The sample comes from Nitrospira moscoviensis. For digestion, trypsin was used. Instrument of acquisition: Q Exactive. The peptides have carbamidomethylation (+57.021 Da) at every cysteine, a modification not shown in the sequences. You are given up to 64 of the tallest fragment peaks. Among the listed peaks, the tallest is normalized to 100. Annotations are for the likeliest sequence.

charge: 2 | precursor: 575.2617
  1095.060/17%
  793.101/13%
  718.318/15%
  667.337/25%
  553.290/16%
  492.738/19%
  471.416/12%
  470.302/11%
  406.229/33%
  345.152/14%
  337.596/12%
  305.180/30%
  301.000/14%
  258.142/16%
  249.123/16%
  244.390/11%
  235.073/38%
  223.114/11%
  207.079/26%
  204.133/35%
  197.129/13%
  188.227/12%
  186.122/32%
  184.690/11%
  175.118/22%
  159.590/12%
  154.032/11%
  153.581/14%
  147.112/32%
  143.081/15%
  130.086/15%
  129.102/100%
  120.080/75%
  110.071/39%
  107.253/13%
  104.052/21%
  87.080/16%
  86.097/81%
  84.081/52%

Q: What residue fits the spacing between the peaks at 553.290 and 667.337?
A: The gap is 114.047, which matches asparagine (N), residue mass 114.043.

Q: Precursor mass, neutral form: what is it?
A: Mass (neutral) 1148.509 Da, computed as (m/z − 1.00728) × 2.

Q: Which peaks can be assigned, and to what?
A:
ion	m/z
y1	147.112
y2	204.133
y3	305.180
y4	406.229
y5	553.290
y6	667.337
b2	235.073
y1-H2O	129.102
y1-NH3	130.086
y2-H2O	186.122
y9-H2O++	492.738
a2	207.079
imm(K-NH3)	84.081
imm(M)	104.052
imm(F)	120.080

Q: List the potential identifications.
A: M[Oxidation]SFTNFTTGK
ID confidence: 99%

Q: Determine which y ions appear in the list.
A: y1, y2, y3, y4, y5 and y6.

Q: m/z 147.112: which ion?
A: Ion: y1. m/z: 147.112. Corresponds to the last residue (K), charge 1+.

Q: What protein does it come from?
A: Activator of Hsp90 ATPase 1 family protein (NITMOv2_1380, A0A0K2GB41), residues 55 to 64.

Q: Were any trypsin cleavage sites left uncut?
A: Count: 0.